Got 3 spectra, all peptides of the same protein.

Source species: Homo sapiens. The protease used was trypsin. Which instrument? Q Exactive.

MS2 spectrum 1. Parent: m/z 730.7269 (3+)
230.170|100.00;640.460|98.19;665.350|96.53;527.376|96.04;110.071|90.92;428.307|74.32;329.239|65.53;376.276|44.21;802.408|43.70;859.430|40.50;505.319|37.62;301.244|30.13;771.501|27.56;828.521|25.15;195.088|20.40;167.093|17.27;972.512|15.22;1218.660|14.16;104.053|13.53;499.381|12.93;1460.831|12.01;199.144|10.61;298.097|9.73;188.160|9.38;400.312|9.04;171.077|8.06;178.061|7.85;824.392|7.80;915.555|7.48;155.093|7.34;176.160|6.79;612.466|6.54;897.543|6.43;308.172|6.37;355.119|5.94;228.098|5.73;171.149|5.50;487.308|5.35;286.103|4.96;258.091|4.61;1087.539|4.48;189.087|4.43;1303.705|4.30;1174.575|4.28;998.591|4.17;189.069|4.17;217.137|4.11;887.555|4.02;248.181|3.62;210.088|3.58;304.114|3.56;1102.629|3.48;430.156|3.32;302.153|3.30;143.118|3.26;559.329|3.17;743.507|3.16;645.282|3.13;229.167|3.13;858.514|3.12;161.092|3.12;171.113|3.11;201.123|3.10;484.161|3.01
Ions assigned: 376.276 y1 +K[TMT6plex], 505.319 y2 +E, 665.350 y3 +C[Carbamidomethyl], 802.408 y4 +H, 859.430 y5 +G, 972.512 y6 +L, 1087.539 y7 +D, 1174.575 y8 +S, 329.239 b1 +[TMT6plex]-V, 428.307 b2 +V, 527.376 b3 +V, 640.460 b4 +L, 771.501 b5 +M, 828.521 b6 +G, 915.555 b7 +S, 1218.660 b10 +TSD, 487.308 y2-H2O, 897.543 b7-H2O, 998.591 b8-H2O, 301.244 a1, 400.312 a2, 499.381 a3, 612.466 a4, 743.507 a5, 887.555 a7, 143.118 int LG-CO, 161.092 int ST-CO, 167.093 int GH-CO, 171.077 int ST-H2O, 171.113 int LG, 171.149 int VV-CO, 189.069 int MG, 189.087 int ST, 195.088 int GH, 199.144 int VV, 286.103 int TSD-H2O, 298.097 int HC[Carbamidomethyl], 302.153 int LMG, 304.114 int TSD, 308.172 int LGH, 355.119 int GHC[Carbamidomethyl], 484.161 int GHC[Carbamidomethyl]E, 104.053 imm. M, 110.071 imm. H, 230.170 whole tag
Likeliest peptide: [TMT6plex]-VVVLMGSTSDLGHC[Carbamidomethyl]EK[TMT6plex], 99%

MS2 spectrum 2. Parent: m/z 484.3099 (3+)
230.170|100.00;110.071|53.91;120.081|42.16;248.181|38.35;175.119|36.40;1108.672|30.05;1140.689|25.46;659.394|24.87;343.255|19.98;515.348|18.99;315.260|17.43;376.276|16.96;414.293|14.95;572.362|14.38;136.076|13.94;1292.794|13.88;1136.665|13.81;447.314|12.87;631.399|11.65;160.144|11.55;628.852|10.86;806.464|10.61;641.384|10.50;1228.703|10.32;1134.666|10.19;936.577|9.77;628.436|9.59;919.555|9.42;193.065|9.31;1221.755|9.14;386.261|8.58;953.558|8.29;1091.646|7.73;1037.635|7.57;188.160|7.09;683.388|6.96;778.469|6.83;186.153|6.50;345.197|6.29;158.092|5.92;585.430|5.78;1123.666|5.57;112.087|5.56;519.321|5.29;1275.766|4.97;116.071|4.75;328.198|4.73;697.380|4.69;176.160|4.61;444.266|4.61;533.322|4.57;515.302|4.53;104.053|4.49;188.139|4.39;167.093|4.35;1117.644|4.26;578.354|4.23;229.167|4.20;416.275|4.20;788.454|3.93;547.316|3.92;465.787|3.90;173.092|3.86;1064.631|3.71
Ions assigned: 175.119 y1 +R, 936.577 y6, 1037.635 y7 +T, 519.321 y7++, 1108.672 y8 +A, 343.255 b1 +[TMT6plex]-I, 414.293 b2 +A, 572.362 b4 +TG, 659.394 b5 +S, 806.464 b6 +F, 919.555 b7 +L, 158.092 y1-NH3, 628.436 y3-NH3, 1091.646 y8-NH3, 641.384 b5-H2O, 788.454 b6-H2O, 315.260 a1, 631.399 a5, 778.469 a6, 112.087 imm. R-NH3, 120.081 imm. F, 230.170 whole tag
Likeliest peptide: [TMT6plex]-IATGSFLK[TMT6plex]R, 99%

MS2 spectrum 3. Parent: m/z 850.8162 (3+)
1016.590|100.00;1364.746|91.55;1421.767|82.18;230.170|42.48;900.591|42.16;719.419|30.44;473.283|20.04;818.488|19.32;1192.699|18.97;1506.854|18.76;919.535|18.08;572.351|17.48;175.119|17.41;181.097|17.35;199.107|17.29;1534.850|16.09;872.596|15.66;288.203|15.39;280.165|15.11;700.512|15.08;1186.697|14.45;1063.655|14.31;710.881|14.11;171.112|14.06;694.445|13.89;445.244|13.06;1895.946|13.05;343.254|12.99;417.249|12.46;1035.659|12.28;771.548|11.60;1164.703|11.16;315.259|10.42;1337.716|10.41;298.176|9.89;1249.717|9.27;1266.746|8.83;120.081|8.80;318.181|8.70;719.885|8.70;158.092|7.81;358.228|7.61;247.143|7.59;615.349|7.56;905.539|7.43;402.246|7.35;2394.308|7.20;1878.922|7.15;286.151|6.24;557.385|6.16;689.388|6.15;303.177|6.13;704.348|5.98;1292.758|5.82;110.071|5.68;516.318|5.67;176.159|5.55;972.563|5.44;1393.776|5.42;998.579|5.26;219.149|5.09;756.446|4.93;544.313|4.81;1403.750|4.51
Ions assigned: 175.119 y1 +R, 303.177 y3 +AG, 402.246 y4 +V, 473.283 y5 +A, 572.351 y6 +V, 719.419 y7 +F, 818.488 y8 +V, 919.535 y9 +T, 1016.590 y10 +P, 1186.697 y12 +GI, 343.254 b1 +[TMT6plex]-I, 700.512 b2 +K[TMT6plex], 771.548 b3 +A, 900.591 b4 +E, 1063.655 b5 +Y, 1192.699 b6 +E, 1249.717 b7 +G, 1364.746 b8 +D, 1421.767 b9 +G, 1534.850 b10 +I, 158.092 y1-NH3, 286.151 y3-NH3, 998.579 y10-H2O, 1403.750 b9-H2O, 315.259 a1, 872.596 a4, 1035.659 a5, 1164.703 a6, 1393.776 a9, 1506.854 a10, 171.112 int GI, 181.097 int PT-H2O, 199.107 int PT, 219.149 int VF-CO, 247.143 int VF, 280.165 int PTV-H2O, 298.176 int PTV, 318.181 int FVA, 417.249 int VFVA, 445.244 int PTVF, 544.313 int PTVFV, 615.349 int PTVFVA, 120.081 imm. F, 230.170 whole tag
Likeliest peptide: [TMT6plex]-IK[TMT6plex]AEYEGDGIPTVFVAVAGR, 99%

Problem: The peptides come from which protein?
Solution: Bifunctional phosphoribosylaminoimidazole carboxylase/phosphoribosylaminoimidazole succinocarboxamide synthetase (PAICS, P22234).

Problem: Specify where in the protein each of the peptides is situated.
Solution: IATGSFLKR (103-111), VVVLMGSTSDLGHCEK (268-283), IKAEYEGDGIPTVFVAVAGR (312-331).

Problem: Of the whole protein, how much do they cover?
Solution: The peptides include 45 of the 425 residues of the protein (11%).